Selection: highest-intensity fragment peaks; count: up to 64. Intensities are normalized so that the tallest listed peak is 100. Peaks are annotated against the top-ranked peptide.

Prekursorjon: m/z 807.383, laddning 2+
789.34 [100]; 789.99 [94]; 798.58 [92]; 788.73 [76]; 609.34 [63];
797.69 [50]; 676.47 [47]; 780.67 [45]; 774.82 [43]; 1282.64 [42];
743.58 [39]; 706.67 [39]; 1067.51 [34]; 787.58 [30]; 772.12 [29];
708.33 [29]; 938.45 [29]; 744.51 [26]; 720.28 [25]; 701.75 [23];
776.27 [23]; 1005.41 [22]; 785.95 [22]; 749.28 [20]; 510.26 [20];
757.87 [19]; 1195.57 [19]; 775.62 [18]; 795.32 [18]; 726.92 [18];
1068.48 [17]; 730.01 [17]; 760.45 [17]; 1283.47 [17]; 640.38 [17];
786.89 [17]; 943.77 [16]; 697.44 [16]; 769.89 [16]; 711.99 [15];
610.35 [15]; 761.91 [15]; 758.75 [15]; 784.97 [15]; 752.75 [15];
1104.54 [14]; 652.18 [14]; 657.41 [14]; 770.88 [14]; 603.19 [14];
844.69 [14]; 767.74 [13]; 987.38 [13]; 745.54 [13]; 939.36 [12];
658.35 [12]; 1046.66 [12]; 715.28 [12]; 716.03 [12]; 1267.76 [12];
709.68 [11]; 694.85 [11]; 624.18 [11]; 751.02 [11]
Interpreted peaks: 510.26 is y4, 609.34 is y5, 610.35 is y5 isotope, 706.67 is y12++, 708.33 is y6, 798.58 is precursor-H2O++, 938.45 is y8, 939.36 is y8 isotope, 987.38 is b9-H2O, 1005.41 is b9, 1067.51 is y9, 1068.48 is y9 isotope, 1104.54 is b10, 1195.57 is y10, 1282.64 is y11, 1283.47 is y11 isotope
Rank 1: TTESQEETVVM(diox)SLK (prob. 90%)
Mods: dioxidation on M11 | Molecular formula: C65H112N16O29S | Calculated monoisotopic mass: 1612.7502 Da | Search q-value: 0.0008 | Protein match: Caldesmon (CALD1, Q05682) | Taxon: Homo sapiens | Measured neutral mass: 1612.751 Da

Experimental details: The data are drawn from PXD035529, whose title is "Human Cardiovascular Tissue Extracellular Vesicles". Conditions of this sample: organism: Homo sapiens; material: carotid artery tissue extracellular vesicles. The enzyme used for digestion was trypsin. Acquisition: CID on Orbitrap Fusion Lumos. Fragment masses are of low resolution, good to about 0.5 m/z.